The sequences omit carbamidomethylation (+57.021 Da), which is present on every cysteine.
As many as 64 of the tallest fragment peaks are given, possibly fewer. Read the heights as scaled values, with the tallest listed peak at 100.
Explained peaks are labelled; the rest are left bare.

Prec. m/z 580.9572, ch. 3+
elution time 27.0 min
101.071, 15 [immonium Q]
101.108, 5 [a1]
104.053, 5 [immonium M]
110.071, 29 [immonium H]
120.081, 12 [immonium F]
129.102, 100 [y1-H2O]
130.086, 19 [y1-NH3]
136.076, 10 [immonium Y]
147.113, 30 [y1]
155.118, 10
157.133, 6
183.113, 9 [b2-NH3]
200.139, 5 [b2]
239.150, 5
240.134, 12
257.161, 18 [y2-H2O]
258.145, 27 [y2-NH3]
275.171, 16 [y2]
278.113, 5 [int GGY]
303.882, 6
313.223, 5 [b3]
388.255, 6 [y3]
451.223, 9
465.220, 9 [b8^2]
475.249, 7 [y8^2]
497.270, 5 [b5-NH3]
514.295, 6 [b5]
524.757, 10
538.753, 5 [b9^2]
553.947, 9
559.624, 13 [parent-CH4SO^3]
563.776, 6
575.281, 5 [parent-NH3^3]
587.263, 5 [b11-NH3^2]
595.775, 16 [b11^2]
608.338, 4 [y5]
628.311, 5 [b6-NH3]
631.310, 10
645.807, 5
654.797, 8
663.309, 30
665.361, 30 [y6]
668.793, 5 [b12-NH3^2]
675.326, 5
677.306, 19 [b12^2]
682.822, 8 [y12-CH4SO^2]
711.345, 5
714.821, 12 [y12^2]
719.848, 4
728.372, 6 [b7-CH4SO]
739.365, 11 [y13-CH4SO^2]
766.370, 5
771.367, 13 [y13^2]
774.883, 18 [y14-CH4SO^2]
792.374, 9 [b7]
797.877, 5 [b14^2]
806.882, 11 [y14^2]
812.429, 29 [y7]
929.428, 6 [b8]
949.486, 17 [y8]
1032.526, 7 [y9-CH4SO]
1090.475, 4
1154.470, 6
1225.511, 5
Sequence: KALSNMM[+15.9949]HFGGYIQK - 90%; else KALSNM[+15.9949]MHFGGYIQK - 10%
PTMs: oxidation on M7 | Intensity explained: 79% | Cleavages seen: 12 of 14 | Organism: Homo sapiens

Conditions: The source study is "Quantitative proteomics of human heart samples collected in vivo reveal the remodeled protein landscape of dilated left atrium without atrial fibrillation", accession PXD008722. This sample is of Homo sapiens origin. Recorded for this sample: material: right atrium biopsy; clinical group: mitral valve regurgitation; fraction: 5. The proteins were cleaved with trypsin. Run on Q Exactive, fragmented with HCD.